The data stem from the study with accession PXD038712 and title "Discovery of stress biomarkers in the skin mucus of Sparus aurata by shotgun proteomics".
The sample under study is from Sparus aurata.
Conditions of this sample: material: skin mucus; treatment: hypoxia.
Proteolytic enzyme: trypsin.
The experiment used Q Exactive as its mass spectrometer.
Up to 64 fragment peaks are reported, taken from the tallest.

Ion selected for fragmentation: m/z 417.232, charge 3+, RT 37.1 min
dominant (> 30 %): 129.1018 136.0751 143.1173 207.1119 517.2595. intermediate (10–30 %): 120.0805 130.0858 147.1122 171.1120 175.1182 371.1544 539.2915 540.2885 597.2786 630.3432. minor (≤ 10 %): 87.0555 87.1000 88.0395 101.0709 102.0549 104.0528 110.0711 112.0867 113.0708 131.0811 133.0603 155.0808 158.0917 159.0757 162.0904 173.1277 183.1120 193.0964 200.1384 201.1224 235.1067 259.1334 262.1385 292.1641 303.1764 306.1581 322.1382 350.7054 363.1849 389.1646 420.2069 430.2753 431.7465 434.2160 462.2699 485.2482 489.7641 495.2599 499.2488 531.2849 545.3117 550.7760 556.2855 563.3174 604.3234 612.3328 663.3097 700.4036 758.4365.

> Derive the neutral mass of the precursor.
Subtract 1.00728 from the m/z and multiply the result by 3: 1248.674 Da.

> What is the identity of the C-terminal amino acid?
K = lysine.

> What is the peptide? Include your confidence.
AVTGYKLPGTDK
Match confidence: high, 99%

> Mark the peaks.
88.0395,immonium D
129.1018,y1-H2O
130.0858,y1-NH3
131.0811,int TG-CO
136.0751,immonium Y
143.1173,a2
147.1122,y1
155.0808,int PG
159.0757,int TG
171.1120,b2
173.1277,int VT-CO
183.1120,int VT-H2O
201.1224,int VT
259.1334,y5 2+
262.1385,y2
292.1641,int YK
322.1382,int TGY
363.1849,y3
371.1544,int PGTD
420.2069,y4
462.2699,int GYKL
489.7641,y9 2+
499.2488,y5-H2O
517.2595,y5
531.2849,y10-H2O 2+
540.2885,y10 2+
612.3328,y6-H2O
630.3432,y6
758.4365,y7

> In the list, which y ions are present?
y1, y2, y3, y4, y5, y6, y7, y9 and y10.